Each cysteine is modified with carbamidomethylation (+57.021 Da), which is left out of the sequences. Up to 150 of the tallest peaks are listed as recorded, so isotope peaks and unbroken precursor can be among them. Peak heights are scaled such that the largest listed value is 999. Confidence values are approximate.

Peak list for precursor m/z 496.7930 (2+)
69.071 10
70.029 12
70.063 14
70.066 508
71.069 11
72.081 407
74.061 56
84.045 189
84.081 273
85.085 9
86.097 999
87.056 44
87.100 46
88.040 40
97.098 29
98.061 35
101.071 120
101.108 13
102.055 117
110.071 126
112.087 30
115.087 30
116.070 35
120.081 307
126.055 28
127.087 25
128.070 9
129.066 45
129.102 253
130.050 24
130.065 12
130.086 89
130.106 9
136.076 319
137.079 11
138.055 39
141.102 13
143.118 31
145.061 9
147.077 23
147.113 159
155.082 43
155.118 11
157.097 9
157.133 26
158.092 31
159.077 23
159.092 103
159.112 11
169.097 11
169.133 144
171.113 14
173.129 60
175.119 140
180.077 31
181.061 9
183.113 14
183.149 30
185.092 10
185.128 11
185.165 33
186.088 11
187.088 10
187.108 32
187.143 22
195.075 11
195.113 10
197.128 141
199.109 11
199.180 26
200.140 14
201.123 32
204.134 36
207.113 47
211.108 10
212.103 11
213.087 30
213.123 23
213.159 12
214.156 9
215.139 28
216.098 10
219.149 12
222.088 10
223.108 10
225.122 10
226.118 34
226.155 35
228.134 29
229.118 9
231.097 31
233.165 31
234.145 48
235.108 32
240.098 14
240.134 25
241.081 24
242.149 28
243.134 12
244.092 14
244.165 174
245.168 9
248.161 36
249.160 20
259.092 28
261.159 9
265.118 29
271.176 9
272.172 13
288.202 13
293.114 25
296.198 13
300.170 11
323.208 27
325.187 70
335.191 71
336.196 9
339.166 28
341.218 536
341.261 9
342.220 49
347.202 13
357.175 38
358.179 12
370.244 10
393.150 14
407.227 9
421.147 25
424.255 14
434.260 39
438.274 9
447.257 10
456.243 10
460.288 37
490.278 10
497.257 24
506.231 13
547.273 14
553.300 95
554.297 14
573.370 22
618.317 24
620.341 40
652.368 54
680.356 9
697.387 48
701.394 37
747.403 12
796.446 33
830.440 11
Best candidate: VPVQLDPPK (99%)
Mods: none
Calculated mass: 991.5702 Da
Precursor mass error: +1.2 ppm
Intensity explained: 59%
Bonds covered: 8 of 8
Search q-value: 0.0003
Fragment assignments: 70.07 -> imm. P; 71.07 -> imm. P M+1; 72.08 -> imm. V; 84.05 -> imm. Q-NH3; 84.08 -> imm. K-NH3; 85.09 -> imm. K-NH3 M+1; 86.10 -> imm. L/I; 87.10 -> imm. L/I M+1; 88.04 -> imm. D; 101.07 -> imm. Q; 101.11 -> imm. K; 129.10 -> y1-H2O; 130.09 -> y1-NH3; 147.11 -> y1; 169.13 -> a2; 185.09 -> internal-DP-CO; 195.11 -> internal-PP; 197.13 -> b2; 200.14 -> internal-VQ-CO; 201.12 -> internal-LD-CO; 213.09 -> internal-DP; 214.16 -> internal-QL-CO; 226.16 -> y2-H2O; 228.13 -> internal-VQ; 229.12 -> internal-LD; 242.15 -> internal-QL; 244.17 -> y2; 245.17 -> y2 M+1; 296.20 -> b3; 323.21 -> y3-H2O; 325.19 -> internal-PVQ; 341.22 -> y3; 342.22 -> y3 M+1; 357.18 -> internal-QLD; 358.18 -> internal-QLD M+1; 407.23 -> b4-NH3; 424.26 -> b4; 447.26 -> y8++; 456.24 -> y4; 553.30 -> internal-PVQLD; 652.37 -> b6; 680.36 -> y6-NH3; 697.39 -> y6

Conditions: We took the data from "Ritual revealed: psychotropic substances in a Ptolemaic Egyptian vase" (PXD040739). Sample details: material: archaeological vase residue (pulverized pottery); extract: SDS digest with trypsin (S-Trap). The protease used was trypsin. Fragmentation: HCD; instrument: Q Exactive Plus.